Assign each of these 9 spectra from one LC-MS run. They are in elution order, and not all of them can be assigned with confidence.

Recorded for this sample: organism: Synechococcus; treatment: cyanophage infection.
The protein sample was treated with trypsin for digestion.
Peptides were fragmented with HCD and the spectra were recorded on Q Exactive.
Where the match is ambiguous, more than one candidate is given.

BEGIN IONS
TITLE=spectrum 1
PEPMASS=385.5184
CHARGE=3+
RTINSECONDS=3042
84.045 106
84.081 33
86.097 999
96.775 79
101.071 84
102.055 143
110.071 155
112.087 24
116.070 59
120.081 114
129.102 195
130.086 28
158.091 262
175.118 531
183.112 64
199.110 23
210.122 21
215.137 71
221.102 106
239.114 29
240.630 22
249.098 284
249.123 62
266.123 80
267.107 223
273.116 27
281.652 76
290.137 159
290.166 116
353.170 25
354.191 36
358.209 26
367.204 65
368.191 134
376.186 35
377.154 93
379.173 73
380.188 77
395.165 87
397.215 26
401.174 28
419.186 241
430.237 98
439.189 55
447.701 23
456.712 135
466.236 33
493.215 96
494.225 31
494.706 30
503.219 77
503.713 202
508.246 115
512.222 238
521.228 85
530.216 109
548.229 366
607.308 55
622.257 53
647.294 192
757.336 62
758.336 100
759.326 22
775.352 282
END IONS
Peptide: IEHQVEEDR
Confidence: almost certain
Modified residues: none | Explained intensity: 71% | Precursor neutral mass: 1153.533 Da | Order taken from the database: E7-D8
Ion assignments: 175.118 is y1 | 419.186 is y3 | 548.229 is y4 | 647.294 is y5 | 775.352 is y6 | 456.712 is y7^2 | 521.228 is y8^2 | 380.188 is b3 | 508.246 is b4 | 607.308 is b5 | 158.091 is y1-NH3 | 273.116 is y2-NH3 | 401.174 is y3-H2O | 530.216 is y4-H2O | 757.336 is y6-H2O | 758.336 is y6-NH3 | 379.173 is y6-H2O^2 | 447.701 is y7-H2O^2 | 512.222 is y8-H2O^2 | 215.137 is a2 | 239.114 is int. EH-CO | 249.098 is int. EH-H2O | 266.123 is int. HQ | 267.107 is int. EH | 377.154 is int. EHQ-H2O | 395.165 is int. EHQ | 84.045 is immonium E-H2O | 86.097 is immonium L/I | 101.071 is immonium Q | 102.055 is immonium E | 110.071 is immonium H | 112.087 is immonium R-NH3

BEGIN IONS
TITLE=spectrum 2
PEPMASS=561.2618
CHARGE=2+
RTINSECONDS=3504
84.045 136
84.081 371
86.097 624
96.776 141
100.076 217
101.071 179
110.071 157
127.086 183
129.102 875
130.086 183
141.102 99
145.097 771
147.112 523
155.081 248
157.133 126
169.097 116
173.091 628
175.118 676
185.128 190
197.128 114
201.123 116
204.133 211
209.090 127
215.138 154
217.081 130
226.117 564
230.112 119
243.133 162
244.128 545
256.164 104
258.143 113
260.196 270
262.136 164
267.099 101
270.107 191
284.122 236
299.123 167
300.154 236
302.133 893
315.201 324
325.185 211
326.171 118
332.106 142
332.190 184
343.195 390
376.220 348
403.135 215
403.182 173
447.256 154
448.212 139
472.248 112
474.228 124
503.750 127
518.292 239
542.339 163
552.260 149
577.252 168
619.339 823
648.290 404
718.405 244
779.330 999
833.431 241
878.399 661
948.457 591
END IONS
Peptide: DKVMAEASDR
Confidence: highly likely
Modified residues: none | Explained intensity: 32% | Precursor neutral mass: 1120.509 Da | Order taken from the database: A7-D9
Ion assignments: 175.118 is y1 | 448.212 is y4 | 577.252 is y5 | 648.290 is y6 | 779.330 is y7 | 878.399 is y8 | 503.750 is y9^2 | 244.128 is b2 | 343.195 is b3 | 226.117 is b2-H2O | 325.185 is b3-H2O | 326.171 is b3-NH3 | 315.201 is a3 | 552.260 is parent-H2O^2 | 84.045 is immonium E-H2O | 84.081 is immonium K-NH3

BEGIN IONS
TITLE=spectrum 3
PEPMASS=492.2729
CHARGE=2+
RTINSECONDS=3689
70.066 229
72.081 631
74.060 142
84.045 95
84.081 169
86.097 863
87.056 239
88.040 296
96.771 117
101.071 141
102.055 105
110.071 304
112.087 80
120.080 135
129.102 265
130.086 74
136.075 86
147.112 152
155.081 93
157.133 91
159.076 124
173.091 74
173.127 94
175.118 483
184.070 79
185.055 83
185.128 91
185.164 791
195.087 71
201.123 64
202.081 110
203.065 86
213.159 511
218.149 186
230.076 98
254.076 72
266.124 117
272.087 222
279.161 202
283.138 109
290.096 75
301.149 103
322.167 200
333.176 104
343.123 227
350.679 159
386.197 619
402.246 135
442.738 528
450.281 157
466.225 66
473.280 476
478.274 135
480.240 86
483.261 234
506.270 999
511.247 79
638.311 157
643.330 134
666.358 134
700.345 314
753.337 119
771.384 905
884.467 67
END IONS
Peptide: VLAGHPAYR
Confidence: almost certain
Modified residues: none | Explained intensity: 62% | Precursor neutral mass: 982.531 Da | Order taken from the database: P6-Y8
Ion assignments: 175.118 is y1 | 506.270 is y4 | 643.330 is y5 | 322.167 is y5^2 | 700.345 is y6 | 350.679 is y6^2 | 771.384 is y7 | 386.197 is y7^2 | 884.467 is y8 | 442.738 is y8^2 | 213.159 is b2 | 478.274 is b5 | 279.161 is b6-H2O^2 | 185.164 is a2 | 450.281 is a5 | 157.133 is int. LA-CO | 185.128 is int. LA | 195.087 is int. GH | 266.124 is int. AGH | 70.066 is immonium P | 72.081 is immonium V | 86.097 is immonium L/I | 110.071 is immonium H | 112.087 is immonium R-NH3 | 136.075 is immonium Y

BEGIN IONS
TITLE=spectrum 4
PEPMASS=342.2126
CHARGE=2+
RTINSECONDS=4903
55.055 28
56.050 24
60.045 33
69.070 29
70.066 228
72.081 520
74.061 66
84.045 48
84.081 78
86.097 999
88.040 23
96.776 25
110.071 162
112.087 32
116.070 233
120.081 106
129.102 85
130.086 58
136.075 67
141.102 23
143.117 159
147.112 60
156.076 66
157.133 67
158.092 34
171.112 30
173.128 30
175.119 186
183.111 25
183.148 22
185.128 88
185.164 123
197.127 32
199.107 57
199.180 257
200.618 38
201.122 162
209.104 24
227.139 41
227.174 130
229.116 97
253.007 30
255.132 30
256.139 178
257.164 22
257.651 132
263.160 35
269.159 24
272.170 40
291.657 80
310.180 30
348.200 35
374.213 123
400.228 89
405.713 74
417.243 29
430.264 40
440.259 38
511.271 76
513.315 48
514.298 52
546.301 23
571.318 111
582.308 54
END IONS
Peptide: LAVPGAR
Confidence: more likely than not
Precursor neutral mass: 682.411 Da
Ion assignments: 175.119 is y1 | 400.228 is y4 | 200.618 is y4^2 | 185.128 is b2 | 158.092 is y1-NH3 | 157.133 is a2 | 70.066 is immonium P | 72.081 is immonium V | 86.097 is immonium L/I | 112.087 is immonium R-NH3

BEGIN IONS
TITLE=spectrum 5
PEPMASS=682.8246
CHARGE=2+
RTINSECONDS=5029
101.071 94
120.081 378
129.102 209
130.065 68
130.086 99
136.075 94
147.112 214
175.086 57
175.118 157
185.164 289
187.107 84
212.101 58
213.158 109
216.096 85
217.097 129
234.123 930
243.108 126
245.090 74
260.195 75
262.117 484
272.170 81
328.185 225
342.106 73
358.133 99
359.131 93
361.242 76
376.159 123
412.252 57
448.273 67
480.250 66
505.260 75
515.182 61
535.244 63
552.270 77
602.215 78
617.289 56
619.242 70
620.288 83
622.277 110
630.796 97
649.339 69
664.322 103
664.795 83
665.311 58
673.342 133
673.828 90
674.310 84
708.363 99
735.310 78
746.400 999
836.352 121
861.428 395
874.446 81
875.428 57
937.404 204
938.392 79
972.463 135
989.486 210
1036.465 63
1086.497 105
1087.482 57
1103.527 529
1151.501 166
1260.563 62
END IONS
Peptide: NFNQDPNSSTLK
Confidence: almost certain
Modified residues: none | Explained intensity: 63% | Precursor neutral mass: 1363.635 Da | Order taken from the database: N1-F2, N7-S8
Ion assignments: 147.112 is y1 | 260.195 is y2 | 361.242 is y3 | 448.273 is y4 | 649.339 is y6 | 746.400 is y7 | 861.428 is y8 | 989.486 is y9 | 1103.527 is y10 | 552.270 is y10^2 | 262.117 is b2 | 376.159 is b3 | 619.242 is b5 | 129.102 is y1-H2O | 130.086 is y1-NH3 | 972.463 is y9-NH3 | 1086.497 is y10-NH3 | 617.289 is y11-NH3^2 | 245.090 is b2-NH3 | 359.131 is b3-NH3 | 602.215 is b5-NH3 | 234.123 is a2 | 674.310 is parent-NH3^2 | 212.101 is int. PN | 243.108 is int. NQ | 358.133 is int. NQD | 101.071 is immonium Q | 120.081 is immonium F

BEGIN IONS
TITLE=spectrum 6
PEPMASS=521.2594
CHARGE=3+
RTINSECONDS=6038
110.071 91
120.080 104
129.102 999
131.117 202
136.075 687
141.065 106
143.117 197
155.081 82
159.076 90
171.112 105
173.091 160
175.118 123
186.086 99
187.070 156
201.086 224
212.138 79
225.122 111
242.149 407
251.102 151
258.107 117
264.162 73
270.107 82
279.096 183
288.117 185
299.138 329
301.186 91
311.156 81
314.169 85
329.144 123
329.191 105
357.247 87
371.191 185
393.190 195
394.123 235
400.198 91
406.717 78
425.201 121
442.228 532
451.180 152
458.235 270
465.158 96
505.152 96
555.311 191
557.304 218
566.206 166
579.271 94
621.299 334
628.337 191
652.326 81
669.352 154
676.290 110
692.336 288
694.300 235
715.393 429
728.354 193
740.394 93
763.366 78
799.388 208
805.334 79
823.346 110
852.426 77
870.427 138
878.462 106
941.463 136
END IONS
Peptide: GLKNEADAAAVEAM[Oxidation]R
Confidence: almost certain
Modified residues: oxidation on M14 | Explained intensity: 26% | Precursor neutral mass: 1560.756 Da | Order taken from the database: G1-L2, K3-D7, V11-E12, A13-M14
Ion assignments: 175.118 is y1 | 393.190 is y3 | 621.299 is y5 | 311.156 is y5^2 | 692.336 is y6 | 763.366 is y7 | 171.112 is b2 | 728.354 is b7 | 799.388 is b8 | 400.198 is b8^2 | 870.427 is b9 | 941.463 is b10 | 329.191 is y3-CH4SO | 458.235 is y4-CH4SO | 557.304 is y5-CH4SO | 628.337 is y6-CH4SO | 143.117 is a2

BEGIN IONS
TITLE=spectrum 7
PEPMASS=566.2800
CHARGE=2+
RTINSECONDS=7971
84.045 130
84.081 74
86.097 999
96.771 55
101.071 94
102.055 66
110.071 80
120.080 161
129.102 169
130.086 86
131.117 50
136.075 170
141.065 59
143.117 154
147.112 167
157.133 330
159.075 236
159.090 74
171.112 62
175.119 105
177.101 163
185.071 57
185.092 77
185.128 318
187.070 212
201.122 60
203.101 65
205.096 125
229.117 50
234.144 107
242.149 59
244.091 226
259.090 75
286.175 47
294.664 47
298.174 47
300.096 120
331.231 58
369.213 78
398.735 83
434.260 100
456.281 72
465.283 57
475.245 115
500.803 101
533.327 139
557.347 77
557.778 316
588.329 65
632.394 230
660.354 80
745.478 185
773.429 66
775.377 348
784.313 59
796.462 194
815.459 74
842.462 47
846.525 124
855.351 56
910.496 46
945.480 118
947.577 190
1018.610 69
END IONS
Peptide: DAGIDVDDIAK
Confidence: almost certain
Modified residues: none | Explained intensity: 35% | Precursor neutral mass: 1130.545 Da | Order taken from the database: D1-A2, V6-D8, I9-A10
Ion assignments: 147.112 is y1 | 331.231 is y3 | 660.354 is y6 | 775.377 is y7 | 945.480 is y9 | 187.070 is b2 | 244.091 is b3 | 129.102 is y1-H2O | 130.086 is y1-NH3 | 201.122 is y2-NH3 | 159.075 is a2 | 242.149 is int. AGI | 84.081 is immonium K-NH3 | 86.097 is immonium L/I
Probably mixed in: LATTLVVTVSK [z=2] - 185.128 is b2 | 234.144 is y2 | 286.175 is b3 | 434.260 is y4 | 533.327 is y5 | 632.394 is y6 | 745.478 is y7 | 846.525 is y8 | 947.577 is y9 | 1018.610 is y10

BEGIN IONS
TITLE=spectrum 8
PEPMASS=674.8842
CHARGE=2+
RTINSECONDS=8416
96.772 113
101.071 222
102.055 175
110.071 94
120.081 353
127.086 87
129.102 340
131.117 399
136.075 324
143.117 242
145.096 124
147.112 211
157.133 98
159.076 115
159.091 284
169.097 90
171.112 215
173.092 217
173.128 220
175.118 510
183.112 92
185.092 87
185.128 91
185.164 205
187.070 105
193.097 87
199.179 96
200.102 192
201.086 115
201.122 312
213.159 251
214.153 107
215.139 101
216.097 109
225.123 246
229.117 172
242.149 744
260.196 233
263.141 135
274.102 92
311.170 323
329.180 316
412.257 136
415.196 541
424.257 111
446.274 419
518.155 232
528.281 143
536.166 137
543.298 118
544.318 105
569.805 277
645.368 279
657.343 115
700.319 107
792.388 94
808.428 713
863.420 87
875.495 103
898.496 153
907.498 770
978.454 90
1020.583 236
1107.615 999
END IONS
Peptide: LQSIVYTQLQR
Confidence: almost certain
Modified residues: none | Explained intensity: 41% | Precursor neutral mass: 1347.754 Da | Order taken from the database: L1-Q2, Q8-Q10
Ion assignments: 175.118 is y1 | 544.318 is y4 | 645.368 is y5 | 808.428 is y6 | 907.498 is y7 | 1020.583 is y8 | 1107.615 is y9 | 242.149 is b2 | 329.180 is b3 | 225.123 is b2-NH3 | 311.170 is b3-H2O | 424.257 is b4-H2O | 214.153 is a2 | 101.071 is immonium Q | 136.075 is immonium Y

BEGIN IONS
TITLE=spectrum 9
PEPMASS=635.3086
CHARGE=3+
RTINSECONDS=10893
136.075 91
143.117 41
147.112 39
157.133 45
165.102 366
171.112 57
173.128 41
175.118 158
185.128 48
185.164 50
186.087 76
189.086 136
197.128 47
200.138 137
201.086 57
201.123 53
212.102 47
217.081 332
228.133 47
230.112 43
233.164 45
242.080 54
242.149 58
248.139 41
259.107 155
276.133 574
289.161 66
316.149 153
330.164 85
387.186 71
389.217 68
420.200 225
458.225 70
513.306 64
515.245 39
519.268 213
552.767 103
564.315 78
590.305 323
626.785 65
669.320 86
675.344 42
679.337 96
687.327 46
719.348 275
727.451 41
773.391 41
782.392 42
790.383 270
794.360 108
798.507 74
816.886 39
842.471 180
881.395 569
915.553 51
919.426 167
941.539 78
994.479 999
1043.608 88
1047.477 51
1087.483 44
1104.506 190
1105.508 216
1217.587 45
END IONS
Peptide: SEVAAGTALGQEAEAVMNR
Confidence: almost certain
Modified residues: none | Explained intensity: 40% | Precursor neutral mass: 1902.904 Da | Order taken from the database: S1-E2, T7-A8
Ion assignments: 175.118 is y1 | 289.161 is y2 | 420.200 is y3 | 519.268 is y4 | 590.305 is y5 | 719.348 is y6 | 790.383 is y7 | 919.426 is y8 | 1047.477 is y9 | 1104.506 is y10 | 1217.587 is y11 | 217.081 is b2 | 316.149 is b3 | 387.186 is b4 | 458.225 is b5 | 515.245 is b6 | 687.327 is b8 | 1087.483 is y10-NH3 | 669.320 is b8-H2O | 189.086 is a2 | 212.102 is int. AGT-H2O | 230.112 is int. AGT | 242.149 is int. VAA | 1105.508 is y10+i
Probably mixed in: FQLSDDELFR [z=2] - 276.133 is b2 | 389.217 is b3 | 564.315 is y4 | 679.337 is y5 | 794.360 is y6 | 881.395 is y7 | 994.479 is y8